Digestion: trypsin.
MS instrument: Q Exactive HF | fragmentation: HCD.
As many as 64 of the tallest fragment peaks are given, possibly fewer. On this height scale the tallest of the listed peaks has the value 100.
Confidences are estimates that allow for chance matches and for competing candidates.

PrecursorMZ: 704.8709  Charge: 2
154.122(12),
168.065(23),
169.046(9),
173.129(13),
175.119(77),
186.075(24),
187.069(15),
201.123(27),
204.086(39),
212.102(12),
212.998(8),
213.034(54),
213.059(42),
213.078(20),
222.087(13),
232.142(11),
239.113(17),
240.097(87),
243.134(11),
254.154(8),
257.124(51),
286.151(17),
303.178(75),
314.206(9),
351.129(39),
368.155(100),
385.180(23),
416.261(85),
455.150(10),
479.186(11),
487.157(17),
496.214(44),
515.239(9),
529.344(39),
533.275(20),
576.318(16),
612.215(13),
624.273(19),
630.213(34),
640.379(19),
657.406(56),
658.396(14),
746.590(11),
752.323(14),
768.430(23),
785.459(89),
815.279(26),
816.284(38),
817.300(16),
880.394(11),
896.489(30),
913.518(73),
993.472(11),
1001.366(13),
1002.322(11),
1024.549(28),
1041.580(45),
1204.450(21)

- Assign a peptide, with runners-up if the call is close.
  [-17.0265]-QQQQQQQQLLR - 98%

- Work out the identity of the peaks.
  175.119 is y1, 212.102 is a2, 222.087 is b2-H2O, 240.097 is b2, 257.124 is internal QQ, 351.129 is b3-NH3, 368.155 is b3, 385.180 is internal QQQ, 479.186 is b4-NH3, 496.214 is b4, 529.344 is y4, 624.273 is b5, 640.379 is y5-NH3, 657.406 is y5, 752.323 is b6, 768.430 is y6-NH3, 785.459 is y6, 880.394 is b7, 896.489 is y7-NH3, 913.518 is y7, 1024.549 is y8-NH3, 1041.580 is y8

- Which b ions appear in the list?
  b2, b3, b4, b5, b6 and b7.

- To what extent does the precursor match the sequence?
  That is an error of +3.8 ppm, since the calculated m/z is 704.8682.

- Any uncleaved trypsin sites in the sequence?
  No, none.

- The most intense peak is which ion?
  The signal at m/z 368.155 is annotated b3: the first 3 residues (QQQ), charge 1+.